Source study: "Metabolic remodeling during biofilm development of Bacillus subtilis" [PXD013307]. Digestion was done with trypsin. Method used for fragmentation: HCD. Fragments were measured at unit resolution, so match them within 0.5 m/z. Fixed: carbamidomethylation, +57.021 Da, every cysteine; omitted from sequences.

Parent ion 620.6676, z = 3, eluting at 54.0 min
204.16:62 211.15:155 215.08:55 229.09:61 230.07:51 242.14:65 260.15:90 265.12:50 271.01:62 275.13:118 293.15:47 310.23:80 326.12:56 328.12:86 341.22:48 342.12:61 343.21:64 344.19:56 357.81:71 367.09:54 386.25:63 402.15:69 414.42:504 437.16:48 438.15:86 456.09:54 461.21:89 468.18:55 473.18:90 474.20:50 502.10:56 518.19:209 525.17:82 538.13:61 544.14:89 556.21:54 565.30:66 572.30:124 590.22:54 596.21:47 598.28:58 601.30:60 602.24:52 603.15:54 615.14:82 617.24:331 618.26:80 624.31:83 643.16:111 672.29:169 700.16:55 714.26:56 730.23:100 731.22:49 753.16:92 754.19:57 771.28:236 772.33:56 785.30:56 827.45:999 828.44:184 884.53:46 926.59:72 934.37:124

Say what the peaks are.
  204.16 y2 +GK
  275.13 y3 +A
  461.21 y4 +W
  518.19 y5 +G
  617.24 y6 +V
  730.23 y7 +I
  827.45 y8 +P
  414.42 y8^2
  926.59 y9 +V
  242.14 b3 +VAA
  572.30 b7
  643.16 b8 +A
  714.26 b9 +A
  771.28 b10 +G
  386.25 b10^2
  934.37 b11 +Y
  473.18 a6
  618.26 y6 M+1
  731.22 y7 M+1
  772.33 b10 M+1
  828.44 y8 M+1

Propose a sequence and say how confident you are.
VAAGAMAAAGYVPIVGWAGK (prob. 99%)

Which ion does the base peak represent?
It is y8 at m/z 827.45: the last 8 residues (PIVGWAGK), charge 1+.

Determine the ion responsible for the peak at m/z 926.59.
The peak at m/z 926.59 is assigned to y9, which represents the last 9 residues (VPIVGWAGK), charge 1+.

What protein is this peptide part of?
Phage integrase (zpaO, S5DPV4), residues 295 to 314.